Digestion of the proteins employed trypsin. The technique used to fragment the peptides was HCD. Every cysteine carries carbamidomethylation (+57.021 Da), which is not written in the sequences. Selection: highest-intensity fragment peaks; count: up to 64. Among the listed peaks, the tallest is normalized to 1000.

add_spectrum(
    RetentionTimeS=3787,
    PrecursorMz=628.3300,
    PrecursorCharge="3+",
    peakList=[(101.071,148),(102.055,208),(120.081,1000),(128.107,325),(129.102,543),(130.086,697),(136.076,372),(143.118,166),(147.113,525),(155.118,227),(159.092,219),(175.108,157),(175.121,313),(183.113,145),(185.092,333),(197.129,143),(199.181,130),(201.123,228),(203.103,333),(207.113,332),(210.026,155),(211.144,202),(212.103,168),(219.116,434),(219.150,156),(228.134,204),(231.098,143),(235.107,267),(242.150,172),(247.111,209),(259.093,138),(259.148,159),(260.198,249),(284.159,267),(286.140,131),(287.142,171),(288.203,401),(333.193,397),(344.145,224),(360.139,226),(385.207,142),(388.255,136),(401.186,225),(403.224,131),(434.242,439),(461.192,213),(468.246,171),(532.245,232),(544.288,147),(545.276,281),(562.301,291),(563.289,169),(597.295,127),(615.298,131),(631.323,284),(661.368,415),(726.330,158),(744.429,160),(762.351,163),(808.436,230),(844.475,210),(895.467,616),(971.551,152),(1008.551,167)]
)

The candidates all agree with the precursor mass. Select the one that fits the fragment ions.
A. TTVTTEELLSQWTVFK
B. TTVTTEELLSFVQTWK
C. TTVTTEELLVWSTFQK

TTVTTEELLSFVQTWK (B).

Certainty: almost certain
Fragment annotation: 147.11 [y1]; 333.19 [y2]; 434.24 [y3]; 562.30 [y4]; 661.37 [y5]; 808.44 [y6]; 895.47 [y7]; 1008.55 [y8]; 203.10 [b2]; 403.22 [b4]; 762.35 [b7]; 129.10 [y1-H2O]; 130.09 [y1-NH3]; 544.29 [y4-H2O]; 545.28 [y4-NH3]; 185.09 [b2-H2O]; 284.16 [b3-H2O]; 385.21 [b4-H2O]; 615.30 [b6-H2O]; 175.11 [a2]; 183.11 [internal TV-H2O]; 201.12 [internal TV]; 207.11 [internal SF-CO]; 228.13 [internal VQ]; 231.10 [internal TE]; 235.11 [internal SF]; 259.09 [internal EE]; 360.14 [internal TEE]; 461.19 [internal TTEE]; 101.07 [Q immonium]; 102.06 [E immonium]; 120.08 [F immonium]; 159.09 [W immonium]